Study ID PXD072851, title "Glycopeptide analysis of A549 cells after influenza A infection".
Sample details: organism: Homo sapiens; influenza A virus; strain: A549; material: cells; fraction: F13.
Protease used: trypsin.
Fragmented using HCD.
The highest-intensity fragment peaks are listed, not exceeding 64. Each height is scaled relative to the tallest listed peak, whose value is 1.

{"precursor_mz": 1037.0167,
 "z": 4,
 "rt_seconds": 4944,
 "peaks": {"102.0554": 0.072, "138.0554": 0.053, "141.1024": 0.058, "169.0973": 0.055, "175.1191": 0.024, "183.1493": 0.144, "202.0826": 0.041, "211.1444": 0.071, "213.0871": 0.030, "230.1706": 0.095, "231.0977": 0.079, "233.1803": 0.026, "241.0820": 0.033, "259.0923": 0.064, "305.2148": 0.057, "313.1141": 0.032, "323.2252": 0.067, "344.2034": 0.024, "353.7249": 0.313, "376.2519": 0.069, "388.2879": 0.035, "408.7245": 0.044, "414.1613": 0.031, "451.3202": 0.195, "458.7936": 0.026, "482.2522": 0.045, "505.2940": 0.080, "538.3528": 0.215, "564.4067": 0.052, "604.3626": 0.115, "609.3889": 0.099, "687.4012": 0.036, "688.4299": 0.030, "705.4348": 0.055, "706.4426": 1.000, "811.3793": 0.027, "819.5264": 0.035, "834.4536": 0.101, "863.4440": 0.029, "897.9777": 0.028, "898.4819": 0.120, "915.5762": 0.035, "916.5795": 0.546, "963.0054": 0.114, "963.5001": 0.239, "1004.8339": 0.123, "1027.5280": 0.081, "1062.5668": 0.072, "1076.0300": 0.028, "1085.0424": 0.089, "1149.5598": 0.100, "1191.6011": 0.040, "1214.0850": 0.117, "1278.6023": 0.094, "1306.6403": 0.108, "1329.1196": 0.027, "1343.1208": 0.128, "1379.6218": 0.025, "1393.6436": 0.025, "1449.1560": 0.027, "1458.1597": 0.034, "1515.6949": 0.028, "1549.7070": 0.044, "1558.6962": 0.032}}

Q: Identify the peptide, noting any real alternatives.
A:
1. (+304.21)-AEVTEEVEDGK(+304.21)EEDEEEETENSLPIPASK(+304.21), probability 90%

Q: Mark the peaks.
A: 102.0554 = immonium E, 141.1024 = int(PA-CO), 169.0973 = int(PA), 183.1493 = int(LP-CO), 202.0826 = int(NS), 211.1444 = int(LP), 213.0871 = int(TE-H2O), 231.0977 = int(TE), 241.0820 = int(EE-H2O), 259.0923 = int(EE), 305.2148 = cleaved tag, 353.7249 = y4 2+, 376.2519 = b1, 451.3202 = y1, 458.7936 = y6 2+, 505.2940 = b2, 538.3528 = y2, 604.3626 = b3, 609.3889 = y3, 687.4012 = b4-H2O, 688.4299 = y4-H2O, 706.4426 = y4, 819.5264 = y5, 834.4536 = b5, 898.4819 = b11 2+, 916.5795 = y6, 963.0054 = b12 2+, 963.5001 = b6, 1027.5280 = b13 2+, 1062.5668 = b7, 1076.0300 = b14-H2O 2+, 1085.0424 = b14 2+, 1149.5598 = b15 2+, 1191.6011 = b8, 1214.0850 = b16 2+, 1278.6023 = b17 2+, 1306.6403 = b9, 1343.1208 = b18 2+, 1393.6436 = b19 2+, 1449.1560 = b20-H2O 2+, 1458.1597 = b20 2+, 1549.7070 = b22-H2O 2+, 1558.6962 = b22 2+